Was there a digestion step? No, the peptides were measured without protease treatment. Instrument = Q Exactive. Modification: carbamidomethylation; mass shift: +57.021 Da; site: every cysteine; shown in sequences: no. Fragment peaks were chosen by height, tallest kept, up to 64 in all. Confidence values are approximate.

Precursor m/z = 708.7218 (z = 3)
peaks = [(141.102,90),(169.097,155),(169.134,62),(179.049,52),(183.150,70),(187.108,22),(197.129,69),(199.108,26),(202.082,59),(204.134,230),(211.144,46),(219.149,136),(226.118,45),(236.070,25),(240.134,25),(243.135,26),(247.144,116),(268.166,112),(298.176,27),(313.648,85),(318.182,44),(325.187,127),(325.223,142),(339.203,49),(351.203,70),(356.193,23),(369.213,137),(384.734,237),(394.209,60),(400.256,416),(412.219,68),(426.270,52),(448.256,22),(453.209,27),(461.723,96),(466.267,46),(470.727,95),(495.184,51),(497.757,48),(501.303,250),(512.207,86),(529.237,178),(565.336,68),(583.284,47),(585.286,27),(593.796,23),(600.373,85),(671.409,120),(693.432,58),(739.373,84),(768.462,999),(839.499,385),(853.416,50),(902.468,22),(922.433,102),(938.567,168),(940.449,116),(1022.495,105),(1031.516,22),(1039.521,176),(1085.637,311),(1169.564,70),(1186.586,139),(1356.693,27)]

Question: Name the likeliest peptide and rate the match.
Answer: DKNGNPLNSVFVAPAVTPVKG (0.99)

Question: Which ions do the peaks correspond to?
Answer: internal-AP-CO at 141.102 | internal-AP at 169.097 | internal-PV-CO at 169.134 | internal-PL-CO at 183.150 | y2-NH3+ at 187.108 | internal-PV at 197.129 | internal-TP at 199.108 | internal-NS at 202.082 | y2+ at 204.134 | internal-PL at 211.144 | internal-VF-CO at 219.149 | b2-H2O+ at 226.118 | internal-APA at 240.134 | internal-VF at 247.144 | internal-VAP at 268.166 | internal-VTP at 298.176 | b6++ at 313.648 | internal-FVA at 318.182 | internal-NPL at 325.187 | internal-PVK at 325.223 | internal-VAPA at 339.203 | internal-PAVT at 369.213 | y8++ at 384.734 | y4+ at 400.256 | internal-PLNS at 412.219 | internal-TPVK at 426.270 | b9-H2O++ at 461.723 | internal-PAVTP at 466.267 | b9++ at 470.727 | y5+ at 501.303 | b5-NH3+ at 512.207 | b5+ at 529.237 | internal-PAVTPV at 565.336 | b11-NH3++ at 585.286 | b11++ at 593.796 | y6+ at 600.373 | y7+ at 671.409 | b7+ at 739.373 | y8+ at 768.462 | y9+ at 839.499 | b8+ at 853.416 | b18-H2O++ at 902.468 | b9-H2O+ at 922.433 | y10+ at 938.567 | b9+ at 940.449 | b10-NH3+ at 1022.495 | b10+ at 1039.521 | y11+ at 1085.637 | b11-NH3+ at 1169.564 | b11+ at 1186.586 | b13+ at 1356.693

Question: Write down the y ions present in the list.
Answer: y2, y4, y5, y6, y7, y8, y9, y10 and y11.

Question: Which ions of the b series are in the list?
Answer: b5, b6, b7, b8, b9, b10, b11 and b13.

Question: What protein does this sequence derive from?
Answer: Cyclic GMP-AMP phosphodiesterase SMPDL3A (Smpdl3a, P70158, Mus musculus), residues 301 to 321.

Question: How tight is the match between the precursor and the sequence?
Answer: The calculated value is m/z 708.7198, and the resulting error is +2.9 ppm.